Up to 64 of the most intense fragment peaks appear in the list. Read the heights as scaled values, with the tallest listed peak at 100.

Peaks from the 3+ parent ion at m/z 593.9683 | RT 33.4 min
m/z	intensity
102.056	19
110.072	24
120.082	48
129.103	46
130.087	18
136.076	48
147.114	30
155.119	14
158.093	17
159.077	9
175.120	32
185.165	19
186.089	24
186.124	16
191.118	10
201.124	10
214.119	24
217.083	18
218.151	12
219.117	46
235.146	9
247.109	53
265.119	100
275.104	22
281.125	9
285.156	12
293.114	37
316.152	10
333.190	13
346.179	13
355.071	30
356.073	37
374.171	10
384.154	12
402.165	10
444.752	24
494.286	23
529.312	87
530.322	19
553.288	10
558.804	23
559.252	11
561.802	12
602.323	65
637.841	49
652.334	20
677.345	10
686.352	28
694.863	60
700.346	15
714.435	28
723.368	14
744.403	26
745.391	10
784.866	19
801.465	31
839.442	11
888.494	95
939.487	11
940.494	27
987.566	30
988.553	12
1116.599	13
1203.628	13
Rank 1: EYVNASEVSSGKPVSAR
Probability: 99%
Also possible: none found
Modified residues: none
Formula: C75H122N22O28
Monoisotopic mass: 1778.8799 Da
Precursor mass error: +1.8 ppm
Explained intensity: 62%
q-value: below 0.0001
Protein match: Zinc finger protein 185 (ZNF185, O15231)
Species: Homo sapiens
Observed mass: 1778.883 Da
Order not fixed by the main ion series: E1-Y2, G11-K12, P13-V14, S15-A16
Marked peaks: a1 102.056, Y immonium 136.076, y1-17 158.093, int AS 159.077, y1 175.120, int NA 186.089, int GK 186.124, int VN 214.119, int SE 217.083, a2 265.119, b2-18 275.104, int VNA 285.156, b2 293.114, int SEV 316.152, y3 333.190, b3-18 374.171, int NASE 402.165, y9(2+) 444.752, y10(2+) 494.286, y5 529.312, y11(2+) 558.804, b5-18 559.252, y12(2+) 602.323, y13(2+) 637.841, y14-17(2+) 686.352, y14(2+) 694.863, y7 714.435, y15(2+) 744.403, y8 801.465, y9 888.494, y10 987.566, y11 1116.599, y12 1203.628

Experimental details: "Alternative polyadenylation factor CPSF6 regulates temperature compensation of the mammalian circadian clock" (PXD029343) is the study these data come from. The sample was sourced from Homo sapiens. Sample details: strain: U-2 OS; material: cells. The digesting enzyme was trypsin. Fragmentation by HCD; spectra measured on Q Exactive HF.